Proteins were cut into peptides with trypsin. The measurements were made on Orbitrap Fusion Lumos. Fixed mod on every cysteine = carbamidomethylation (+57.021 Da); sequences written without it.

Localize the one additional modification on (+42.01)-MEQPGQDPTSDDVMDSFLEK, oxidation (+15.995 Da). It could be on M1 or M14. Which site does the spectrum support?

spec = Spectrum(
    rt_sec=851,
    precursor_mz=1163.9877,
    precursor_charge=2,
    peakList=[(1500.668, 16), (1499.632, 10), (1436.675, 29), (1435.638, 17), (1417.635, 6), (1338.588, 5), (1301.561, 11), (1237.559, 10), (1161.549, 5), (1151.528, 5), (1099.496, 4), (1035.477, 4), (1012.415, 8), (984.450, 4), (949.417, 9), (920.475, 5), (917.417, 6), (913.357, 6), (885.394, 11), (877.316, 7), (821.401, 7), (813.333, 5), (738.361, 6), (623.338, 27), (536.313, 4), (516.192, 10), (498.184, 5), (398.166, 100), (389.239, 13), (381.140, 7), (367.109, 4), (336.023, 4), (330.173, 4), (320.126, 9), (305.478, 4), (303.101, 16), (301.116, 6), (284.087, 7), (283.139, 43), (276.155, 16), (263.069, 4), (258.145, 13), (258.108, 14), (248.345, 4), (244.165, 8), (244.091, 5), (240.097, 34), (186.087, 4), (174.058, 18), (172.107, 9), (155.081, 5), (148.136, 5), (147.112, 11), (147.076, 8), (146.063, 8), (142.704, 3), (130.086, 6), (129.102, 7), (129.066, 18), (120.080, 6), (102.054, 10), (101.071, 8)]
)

b1 at 174.058, b2 at 303.101 and y11 at 1301.561 can be matched with the modification on M14, but not with it on M1. (+42.01)-MEQPGQDPTSDDVM(+15.99)DSFLEK, modified at M14.

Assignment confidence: confident
Assignments:
- internal PGQD, 398.166
- internal QPG, 283.139
- y5, 623.338
- b1, 174.058
- y2, 276.155
- b2, 303.101
- y3, 389.239
- y2-H2O, 258.145
- y11, 1301.561
- y7, 885.394
- y1, 147.112
- y11-CH4SO, 1237.559
- imm(E), 102.054
- internal PTSDD, 516.192
- imm(Q), 101.071
- a1, 146.063
- y7-CH4SO, 821.401
- y1-H2O, 129.102
- y6, 738.361
- y1-NH3, 130.086
- imm(F), 120.080
- internal GQD, 301.116
- y8-CH4SO, 920.475
- y9, 1099.496
- y4, 536.313